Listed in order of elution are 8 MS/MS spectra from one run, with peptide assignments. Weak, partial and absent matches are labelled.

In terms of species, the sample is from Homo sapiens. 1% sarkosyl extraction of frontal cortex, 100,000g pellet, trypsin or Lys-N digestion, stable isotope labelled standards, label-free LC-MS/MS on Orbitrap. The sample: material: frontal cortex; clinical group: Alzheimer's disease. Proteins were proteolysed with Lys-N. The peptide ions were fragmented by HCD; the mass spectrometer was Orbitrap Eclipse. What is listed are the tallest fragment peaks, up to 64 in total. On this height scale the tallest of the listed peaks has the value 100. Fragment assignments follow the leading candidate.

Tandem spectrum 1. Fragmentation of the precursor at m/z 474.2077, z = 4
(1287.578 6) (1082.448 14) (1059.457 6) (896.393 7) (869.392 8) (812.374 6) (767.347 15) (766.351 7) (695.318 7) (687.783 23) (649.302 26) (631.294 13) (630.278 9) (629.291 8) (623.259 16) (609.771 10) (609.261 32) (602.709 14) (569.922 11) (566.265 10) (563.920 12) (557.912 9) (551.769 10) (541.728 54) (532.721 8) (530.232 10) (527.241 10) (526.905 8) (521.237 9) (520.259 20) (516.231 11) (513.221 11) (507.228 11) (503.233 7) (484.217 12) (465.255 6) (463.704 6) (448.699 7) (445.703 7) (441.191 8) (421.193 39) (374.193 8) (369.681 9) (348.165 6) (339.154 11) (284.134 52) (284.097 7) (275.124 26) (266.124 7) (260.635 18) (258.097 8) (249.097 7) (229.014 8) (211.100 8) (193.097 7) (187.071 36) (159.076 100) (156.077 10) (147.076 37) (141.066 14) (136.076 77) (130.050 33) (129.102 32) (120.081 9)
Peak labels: 520.259 y5; 649.302 y6; 623.259 b10^2; 687.783 b11^2; 631.294 y6-H2O; 1059.457 y10-H2O; 193.097 b3-NH3^2
Sequence: KSWE[+57.0215]DNQQGDEALDTT
How sure: very low, 15%
Could also be: KSWED[+57.0215]NQQGDEALDTT (very low, 10%); KSWEDNQQGD[+57.0215]EALDTT (very low, 10%)

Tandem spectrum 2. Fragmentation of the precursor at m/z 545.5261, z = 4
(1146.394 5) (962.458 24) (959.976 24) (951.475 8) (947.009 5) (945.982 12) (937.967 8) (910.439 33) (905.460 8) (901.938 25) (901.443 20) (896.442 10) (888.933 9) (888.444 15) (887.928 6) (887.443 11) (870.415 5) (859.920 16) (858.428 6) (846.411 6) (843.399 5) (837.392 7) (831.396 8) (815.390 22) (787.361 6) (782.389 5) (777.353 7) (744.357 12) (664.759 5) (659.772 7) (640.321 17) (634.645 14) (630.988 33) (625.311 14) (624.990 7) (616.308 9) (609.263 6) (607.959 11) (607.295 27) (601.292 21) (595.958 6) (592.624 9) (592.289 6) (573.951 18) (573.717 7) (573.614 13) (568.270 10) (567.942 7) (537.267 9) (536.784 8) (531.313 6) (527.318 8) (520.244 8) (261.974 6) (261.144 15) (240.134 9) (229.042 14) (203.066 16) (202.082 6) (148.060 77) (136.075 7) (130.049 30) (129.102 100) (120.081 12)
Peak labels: 148.060 y1; 261.144 y2; 887.928 y15^2; 592.289 y15^3; 520.244 b4; 777.353 b6; 859.920 b14^2; 573.614 b14^3; 910.439 b15^2; 607.295 b15^3; 959.976 b16^2; 640.321 b16^3; 130.049 y1-H2O; 240.134 b2-H2O; 601.292 b10-H2O^2; 901.443 b15-H2O^2; 901.938 b15-NH3^2; 951.475 b16-NH3^2; 120.081 imm. F; 573.951 b14^3 M+1; 592.624 y15^3 M+1
Sequence: KEFDQEKKAN[+0.9840]DRLDTVLE
How sure: moderate, 75%
Could also be: none

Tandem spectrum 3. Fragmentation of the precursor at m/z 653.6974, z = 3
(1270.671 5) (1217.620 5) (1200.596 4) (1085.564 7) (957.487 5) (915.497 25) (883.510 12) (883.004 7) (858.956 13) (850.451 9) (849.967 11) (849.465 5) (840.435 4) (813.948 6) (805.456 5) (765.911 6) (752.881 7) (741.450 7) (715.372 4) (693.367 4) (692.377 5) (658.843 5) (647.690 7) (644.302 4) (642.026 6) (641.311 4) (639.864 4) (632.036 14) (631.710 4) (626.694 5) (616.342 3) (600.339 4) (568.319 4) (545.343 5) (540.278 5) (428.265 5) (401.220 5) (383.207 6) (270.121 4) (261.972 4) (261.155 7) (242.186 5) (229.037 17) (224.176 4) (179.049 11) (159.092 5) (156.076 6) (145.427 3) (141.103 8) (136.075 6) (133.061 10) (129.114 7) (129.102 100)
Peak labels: 133.061 y1; 261.155 y2; 616.342 y6; 1217.620 y11; 658.843 y12^2; 765.911 y14^2; 858.956 y15^2; 915.497 y16^2; 242.186 b2; 428.265 b3; 813.948 b14^2; 849.465 b15^2; 1200.596 y11-NH3; 850.451 y15-NH3^2; 224.176 b2-H2O; 647.690 precursor-NH3^3; 383.207 LWT-H2O internal; 401.220 LWT internal; 129.114 imm. R; 159.092 imm. W; 849.967 b15^2 M+1
Sequence: KLWTLVSEQTRVNAAKN with an M+1 precursor
How sure: very high, 99%
Could also be: none
Mods: none | Monoisotopic mass: 1957.0745 Da

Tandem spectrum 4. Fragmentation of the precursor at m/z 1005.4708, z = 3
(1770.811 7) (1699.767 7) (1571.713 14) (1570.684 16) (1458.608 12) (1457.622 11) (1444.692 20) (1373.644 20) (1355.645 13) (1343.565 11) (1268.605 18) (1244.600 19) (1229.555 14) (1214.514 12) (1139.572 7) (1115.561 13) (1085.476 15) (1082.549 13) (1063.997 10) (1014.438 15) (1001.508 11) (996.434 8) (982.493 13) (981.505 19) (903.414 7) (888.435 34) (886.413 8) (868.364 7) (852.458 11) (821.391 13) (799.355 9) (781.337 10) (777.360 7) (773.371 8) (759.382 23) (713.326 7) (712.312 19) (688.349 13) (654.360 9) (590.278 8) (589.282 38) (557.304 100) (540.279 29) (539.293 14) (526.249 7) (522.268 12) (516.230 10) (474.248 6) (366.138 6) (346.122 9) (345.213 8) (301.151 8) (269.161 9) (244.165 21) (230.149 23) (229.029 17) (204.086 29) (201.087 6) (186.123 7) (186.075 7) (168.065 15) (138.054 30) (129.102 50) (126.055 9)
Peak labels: 244.165 y2; 345.213 y3; 589.282 y5; 688.349 y6; 759.382 y7; 888.435 y8; 1001.508 y9; 1115.561 y10; 1244.600 y11; 1373.644 y12; 1444.692 y13; 1229.555 y23^2; 886.413 y25^3; 186.123 b1; 557.304 b5; 654.360 b6; 852.458 b8; 981.505 b9; 1082.549 b10; 1139.572 b11; 1268.605 b12; 1355.645 b13; 821.391 b16^2; 1770.811 b17; 1063.997 b20^2; 539.293 b5-H2O; 540.279 b5-NH3; 713.326 b14-NH3^2; 777.360 b15-NH3^2; 201.087 AE internal; 230.149 TK internal; 301.151 TAQ internal; 346.122 DET internal; 526.249 PPTET internal
Sequence: [+57.0215]-KATAQPPTETGESSQAEENIEAVDETKP
How sure: low, 55%
Could also be: K[+57.0215]ATAQPPTETGESSQAEENIEAVDETKP (very low, 20%)

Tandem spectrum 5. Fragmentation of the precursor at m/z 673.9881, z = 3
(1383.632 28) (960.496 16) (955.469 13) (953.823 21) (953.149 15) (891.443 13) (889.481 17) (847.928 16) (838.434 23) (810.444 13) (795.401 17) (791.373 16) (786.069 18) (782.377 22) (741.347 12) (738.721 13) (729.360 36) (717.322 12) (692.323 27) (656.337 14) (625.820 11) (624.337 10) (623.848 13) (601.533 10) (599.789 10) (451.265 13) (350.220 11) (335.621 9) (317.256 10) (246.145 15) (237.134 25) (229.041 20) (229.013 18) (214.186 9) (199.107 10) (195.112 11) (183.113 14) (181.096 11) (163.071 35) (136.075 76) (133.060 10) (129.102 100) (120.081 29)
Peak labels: 163.071 y2; 838.434 b8; 1383.632 b13; 692.323 b13^2; 791.373 b15^2; 847.928 b16^2; 782.377 b15-H2O^2; 810.444 a8; 136.075 imm. Y
Sequence: KTHSVN[+0.9840]GITEEADPTIYSG
How sure: moderate, 80%
Could also be: none

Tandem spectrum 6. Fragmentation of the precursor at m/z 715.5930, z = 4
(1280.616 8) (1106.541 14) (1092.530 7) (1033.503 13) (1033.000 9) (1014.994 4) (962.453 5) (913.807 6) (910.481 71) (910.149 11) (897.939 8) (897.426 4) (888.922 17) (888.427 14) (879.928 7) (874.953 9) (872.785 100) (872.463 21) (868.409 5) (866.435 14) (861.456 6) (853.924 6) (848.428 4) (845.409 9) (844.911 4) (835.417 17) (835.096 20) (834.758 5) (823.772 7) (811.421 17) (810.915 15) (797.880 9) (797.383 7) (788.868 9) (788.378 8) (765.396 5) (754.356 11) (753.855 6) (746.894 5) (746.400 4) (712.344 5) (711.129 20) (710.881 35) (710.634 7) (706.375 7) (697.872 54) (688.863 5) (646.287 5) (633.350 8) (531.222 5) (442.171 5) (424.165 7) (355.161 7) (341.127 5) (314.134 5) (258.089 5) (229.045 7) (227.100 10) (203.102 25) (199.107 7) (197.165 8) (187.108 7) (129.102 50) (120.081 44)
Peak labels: 187.108 y2; 646.287 y6; 633.350 b11^2; 697.872 b12^2; 746.400 b13^2; 810.915 b14^2; 874.953 b15^2; 1033.000 b19^2; 1106.541 b20^2; 531.222 y5-H2O; 688.863 b12-H2O^2; 866.435 b15-NH3^2; 355.161 PEQ internal; 120.081 imm. F; 811.421 b14^2 M+1; 1033.503 b19^2 M+1
Sequence: KPKPREPFDLGEPEQSN[+0.9840]GGFPC[+57.0215]TTAP with an M+2 precursor
How sure: high, 90%
Could also be: none
Mods: deamidation on N17 and carbamidomethylation on C22 | Monoisotopic mass: 2856.3389 Da

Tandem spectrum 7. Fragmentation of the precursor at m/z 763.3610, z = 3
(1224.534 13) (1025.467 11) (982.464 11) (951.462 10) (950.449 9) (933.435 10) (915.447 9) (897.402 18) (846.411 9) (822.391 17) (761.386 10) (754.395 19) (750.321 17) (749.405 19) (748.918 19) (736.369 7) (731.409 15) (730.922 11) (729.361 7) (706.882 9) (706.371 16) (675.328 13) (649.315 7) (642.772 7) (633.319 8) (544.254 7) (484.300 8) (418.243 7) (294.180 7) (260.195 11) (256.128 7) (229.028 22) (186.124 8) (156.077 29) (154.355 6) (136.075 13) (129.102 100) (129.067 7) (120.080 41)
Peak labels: 156.077 y1; 675.328 y6; 822.391 y7; 950.449 y8; 750.321 b7; 897.402 b8; 1025.467 b9; 1224.534 b11; 933.435 y8-NH3; 120.080 imm. F
Sequence: KAC[+57.0215]EFGGFQAQIQFGPHVEH with an M+1 precursor
How sure: high, 90%
Could also be: none
Mods: carbamidomethylation on C3 | Monoisotopic mass: 2286.0640 Da

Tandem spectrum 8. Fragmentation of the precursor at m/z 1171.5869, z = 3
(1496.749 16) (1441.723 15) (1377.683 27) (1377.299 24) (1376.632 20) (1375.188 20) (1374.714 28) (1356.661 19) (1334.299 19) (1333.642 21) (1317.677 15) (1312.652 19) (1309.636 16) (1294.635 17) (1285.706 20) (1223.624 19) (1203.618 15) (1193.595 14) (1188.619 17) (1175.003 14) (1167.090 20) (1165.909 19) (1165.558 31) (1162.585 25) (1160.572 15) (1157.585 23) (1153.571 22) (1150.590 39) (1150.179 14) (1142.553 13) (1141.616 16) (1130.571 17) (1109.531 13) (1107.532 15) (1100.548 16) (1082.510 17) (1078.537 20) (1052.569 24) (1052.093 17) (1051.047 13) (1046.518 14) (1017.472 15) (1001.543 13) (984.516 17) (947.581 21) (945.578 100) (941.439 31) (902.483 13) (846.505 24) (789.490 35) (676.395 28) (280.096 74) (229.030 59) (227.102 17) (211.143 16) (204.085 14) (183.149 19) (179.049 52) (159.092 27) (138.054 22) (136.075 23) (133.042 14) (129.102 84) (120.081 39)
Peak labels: 179.049 y1; 280.096 y2; 1333.642 y24^2; 676.395 b6; 789.490 b7; 846.505 b8; 945.578 b9; 1052.093 b20^2; 1141.616 b22-NH3^2; 1165.558 precursor-NH3^3; 120.081 imm. F; 133.042 imm. C(cam); 136.075 imm. Y
Sequence: KAYLTVLGVPEKPQISGFSSPVM[+15.9949]EGDLMQLTC[+57.0215] with an M+1 precursor
How sure: very low, 20%
Could also be: KAYLTVLGVPEKPQISGFSSPVMEGDLM[+15.9949]QLTC[+57.0215] with an M+1 precursor (very low, 20%); KAYLTVLGVPEKPQ[+0.9840]ISGFSSPVM[+15.9949]EGDLMQLTC[+57.0215] (very low, 5%)